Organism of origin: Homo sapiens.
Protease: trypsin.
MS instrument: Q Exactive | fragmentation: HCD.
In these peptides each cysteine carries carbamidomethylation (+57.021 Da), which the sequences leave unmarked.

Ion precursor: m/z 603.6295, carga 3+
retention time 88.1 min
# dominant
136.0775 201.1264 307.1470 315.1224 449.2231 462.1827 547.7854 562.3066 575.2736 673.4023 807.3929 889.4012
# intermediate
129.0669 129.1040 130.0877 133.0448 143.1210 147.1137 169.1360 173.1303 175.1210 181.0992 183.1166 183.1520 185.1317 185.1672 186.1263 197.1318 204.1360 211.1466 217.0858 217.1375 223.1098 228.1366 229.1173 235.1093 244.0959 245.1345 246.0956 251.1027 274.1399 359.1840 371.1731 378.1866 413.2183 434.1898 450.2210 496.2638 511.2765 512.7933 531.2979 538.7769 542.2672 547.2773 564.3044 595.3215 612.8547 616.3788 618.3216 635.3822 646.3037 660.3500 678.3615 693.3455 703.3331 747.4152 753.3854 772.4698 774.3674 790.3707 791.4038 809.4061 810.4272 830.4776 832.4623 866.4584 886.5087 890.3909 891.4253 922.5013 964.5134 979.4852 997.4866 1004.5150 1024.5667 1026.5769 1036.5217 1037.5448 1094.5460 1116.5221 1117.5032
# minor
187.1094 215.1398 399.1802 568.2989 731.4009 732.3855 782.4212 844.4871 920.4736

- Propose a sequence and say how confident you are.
  1. PGCFIAGADINMLAACK: very strong, 99%

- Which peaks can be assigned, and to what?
  129.1040,y1-H2O
130.0877,y1-NH3
133.0448,immonium C(cam)
147.1137,y1
244.0959,GAD internal
307.1470,y2
378.1866,y3
434.1898,a4
449.2231,y4
462.1827,b4
547.2773,a5
562.3066,y5
575.2736,b5
646.3037,b6
693.3455,y6
703.3331,b7
774.3674,b8
790.3707,y7-NH3
807.3929,y7
889.4012,b9
920.4736,y8
1116.5221,b11

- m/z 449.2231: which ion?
  Peak at m/z 449.2231, assigned y4: the last 4 residues (AACK), charge 1+.

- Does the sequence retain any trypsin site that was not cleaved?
  None.